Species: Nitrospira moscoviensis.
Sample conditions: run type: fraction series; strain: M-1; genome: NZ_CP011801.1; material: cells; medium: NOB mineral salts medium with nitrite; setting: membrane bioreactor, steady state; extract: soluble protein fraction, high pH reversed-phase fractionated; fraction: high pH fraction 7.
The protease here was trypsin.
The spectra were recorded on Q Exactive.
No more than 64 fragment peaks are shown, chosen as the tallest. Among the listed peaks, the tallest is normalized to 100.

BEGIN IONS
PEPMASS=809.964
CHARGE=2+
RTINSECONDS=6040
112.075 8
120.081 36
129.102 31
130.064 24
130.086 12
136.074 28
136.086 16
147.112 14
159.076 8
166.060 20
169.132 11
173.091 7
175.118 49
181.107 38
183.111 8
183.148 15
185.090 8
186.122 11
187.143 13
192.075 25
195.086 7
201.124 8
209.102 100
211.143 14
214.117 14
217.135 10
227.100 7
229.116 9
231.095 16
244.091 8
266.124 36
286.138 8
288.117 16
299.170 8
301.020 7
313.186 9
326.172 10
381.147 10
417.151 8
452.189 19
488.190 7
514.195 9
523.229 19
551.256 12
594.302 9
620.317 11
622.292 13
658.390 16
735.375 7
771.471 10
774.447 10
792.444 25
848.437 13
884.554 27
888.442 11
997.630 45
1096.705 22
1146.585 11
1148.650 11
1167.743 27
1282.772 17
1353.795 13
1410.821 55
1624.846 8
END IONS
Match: AHGADAVLLIVAALER, 99%
PTMs: none
Formula: C72H123N21O21
Monoisotopic mass: 1617.9202 Da
Share of listed intensity explained: 49%
Backbone bonds with an ion: 11 of 15
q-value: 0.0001
Source protein: Indole-3-glycerol phosphate synthase (trpC, A0A0K2GCM6)
Protein positions: 137-152
Stretches of unproven order: V11-E15
Marked peaks: y1 at 175.12 | a2 at 181.11 | int. HG at 195.09 | b2 at 209.10 | int. GAD at 244.09 | b3 at 266.12 | int. DAV at 286.14 | b5 at 452.19 | b6 at 523.23 | b7 at 622.29 | y6 at 658.39 | b8 at 735.38 | y7 at 771.47 | y15++ at 774.45 | y8 at 884.55 | y9 at 997.63 | y10 at 1096.71 | y11 at 1167.74 | y12 at 1282.77 | y13 at 1353.80 | y14 at 1410.82